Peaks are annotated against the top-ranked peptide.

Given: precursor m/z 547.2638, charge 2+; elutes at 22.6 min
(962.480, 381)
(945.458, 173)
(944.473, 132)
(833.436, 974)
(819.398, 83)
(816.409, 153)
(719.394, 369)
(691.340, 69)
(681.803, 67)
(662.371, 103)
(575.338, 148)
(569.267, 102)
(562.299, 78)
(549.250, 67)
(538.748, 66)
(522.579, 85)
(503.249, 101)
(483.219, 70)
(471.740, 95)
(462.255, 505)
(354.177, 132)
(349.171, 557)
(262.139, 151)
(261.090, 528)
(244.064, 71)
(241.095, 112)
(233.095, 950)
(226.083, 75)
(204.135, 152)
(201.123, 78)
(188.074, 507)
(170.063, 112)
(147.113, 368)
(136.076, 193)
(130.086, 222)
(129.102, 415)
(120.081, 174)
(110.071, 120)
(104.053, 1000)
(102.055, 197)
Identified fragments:
- y1 +K, 147.113
- y2 +D, 262.139
- y3 +S, 349.171
- y4 +L, 462.255
- y5 +I, 575.338
- y6 +S, 662.371
- y7 +G, 719.394
- y8 +N, 833.436
- y9 +E, 962.480
- b2 +ME, 261.090
- y1-H2O, 129.102
- y1-NH3, 130.086
- y8-NH3, 816.409
- y9-H2O, 944.473
- y9-NH3, 945.458
- a2, 233.095
- precursor-NH3++, 538.748
- int. SI, 201.123
- imm. E, 102.055
- imm. M, 104.053
Suggested sequence: MENGSILSDK, 99%
Molecular formula: C44H76N12O18S
Theoretical neutral mass: 1092.5121 Da
Explained intensity: 75%
Neutral mass: 1092.513 Da
Order taken from the database: none

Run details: Organism(s): Homo sapiens. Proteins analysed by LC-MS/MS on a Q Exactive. Experimental condition: method: Q Exactive, LC-MS/MS. Protease used: trypsin. The spectra were recorded with HCD fragmentation.